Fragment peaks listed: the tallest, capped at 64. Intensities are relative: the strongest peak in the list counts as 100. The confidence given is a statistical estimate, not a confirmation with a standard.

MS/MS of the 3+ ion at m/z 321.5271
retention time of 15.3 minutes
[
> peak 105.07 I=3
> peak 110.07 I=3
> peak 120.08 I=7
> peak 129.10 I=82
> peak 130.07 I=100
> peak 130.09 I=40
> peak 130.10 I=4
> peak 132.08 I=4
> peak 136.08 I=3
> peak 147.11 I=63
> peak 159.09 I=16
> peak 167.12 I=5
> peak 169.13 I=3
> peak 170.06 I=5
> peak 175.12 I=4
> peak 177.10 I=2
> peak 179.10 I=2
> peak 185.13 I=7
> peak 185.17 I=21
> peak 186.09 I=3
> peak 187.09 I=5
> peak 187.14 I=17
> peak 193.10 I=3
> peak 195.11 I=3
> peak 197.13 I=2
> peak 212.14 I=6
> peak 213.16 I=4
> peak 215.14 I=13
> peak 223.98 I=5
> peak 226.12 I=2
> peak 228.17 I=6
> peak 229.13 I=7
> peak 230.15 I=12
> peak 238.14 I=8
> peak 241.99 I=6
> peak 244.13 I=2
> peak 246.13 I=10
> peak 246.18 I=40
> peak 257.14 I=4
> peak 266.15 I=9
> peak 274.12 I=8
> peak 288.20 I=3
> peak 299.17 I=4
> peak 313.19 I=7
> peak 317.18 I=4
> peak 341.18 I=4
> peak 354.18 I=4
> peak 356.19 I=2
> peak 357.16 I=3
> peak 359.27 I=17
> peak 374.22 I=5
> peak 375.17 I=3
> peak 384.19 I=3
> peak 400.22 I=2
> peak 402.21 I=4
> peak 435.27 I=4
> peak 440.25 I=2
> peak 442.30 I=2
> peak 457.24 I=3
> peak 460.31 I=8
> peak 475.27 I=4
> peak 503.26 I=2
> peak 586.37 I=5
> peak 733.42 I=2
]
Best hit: TKSWTLVK [almost certain]
Elemental formula: C45H75N11O12 | Theoretical neutral mass: 961.5597 Da | Precursor error: -0.2 ppm | Explained intensity: 47% | Backbone bonds with an ion: 6 of 7 | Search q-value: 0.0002 | Species: Vibrio cholerae | Measured neutral mass: 961.559 Da
Fragment annotation:
  129.10 y1-H2O+
  147.11 y1+
  130.09 y1-NH3+
  246.18 y2+
  359.27 y3+
  230.15 b2+
  460.31 y4+
  228.17 y2-H2O+
  212.14 b2-H2O+
  402.21 internal KSW
  317.18 b3+
  475.27 a4+
  299.17 b3-H2O+
  375.17 internal SWT
  357.16 internal SWT-H2O
  503.26 b4+
  442.30 y4-H2O+
  733.42 y6+
  400.22 b7-NH3++

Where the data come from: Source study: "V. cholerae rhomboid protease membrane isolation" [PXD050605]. Sample species: Vibrio cholerae O1 biovar El Tor str. N16961. Sample details: strain: N16961; material: membrane fraction; fraction: gel band 10. Proteins were cut into peptides with trypsin. MS instrument: Orbitrap Fusion Lumos.